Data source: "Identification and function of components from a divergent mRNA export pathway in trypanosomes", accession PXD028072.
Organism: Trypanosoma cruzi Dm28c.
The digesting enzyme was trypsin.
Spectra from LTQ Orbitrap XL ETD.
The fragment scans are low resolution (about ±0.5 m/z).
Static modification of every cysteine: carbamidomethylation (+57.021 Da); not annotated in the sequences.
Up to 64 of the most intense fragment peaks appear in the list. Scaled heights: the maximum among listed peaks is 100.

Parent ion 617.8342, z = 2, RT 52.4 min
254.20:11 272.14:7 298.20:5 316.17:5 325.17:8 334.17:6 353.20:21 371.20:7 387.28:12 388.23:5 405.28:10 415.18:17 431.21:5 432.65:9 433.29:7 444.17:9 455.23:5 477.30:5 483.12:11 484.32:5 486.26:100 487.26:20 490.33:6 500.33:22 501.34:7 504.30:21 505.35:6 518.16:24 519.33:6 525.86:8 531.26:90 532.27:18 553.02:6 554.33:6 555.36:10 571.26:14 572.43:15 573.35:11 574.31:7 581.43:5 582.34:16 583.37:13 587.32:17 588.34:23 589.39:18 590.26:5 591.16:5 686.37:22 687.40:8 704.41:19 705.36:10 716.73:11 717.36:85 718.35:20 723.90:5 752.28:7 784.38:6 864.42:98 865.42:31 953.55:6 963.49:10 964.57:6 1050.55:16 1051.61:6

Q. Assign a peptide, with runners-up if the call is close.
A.
* AISVFVSPMQR	good

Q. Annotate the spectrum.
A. 254.20 b3-H2O, 272.14 b3, 353.20 b4-H2O, 371.20 b4, 432.65 y7²⁺, 490.33 a5, 500.33 b5-H2O, 501.34 b5-H2O isotope, 518.16 b5, 519.33 b5 isotope, 525.86 y9²⁺, 531.26 y4, 532.27 y4 isotope, 582.34 y10²⁺, 686.37 b7-H2O, 687.40 b7-H2O isotope, 704.41 b7, 705.36 b7 isotope, 717.36 y6, 718.35 y6 isotope, 864.42 y7, 865.42 y7 isotope, 963.49 y8, 964.57 y8 isotope, 1050.55 y9, 1051.61 y9 isotope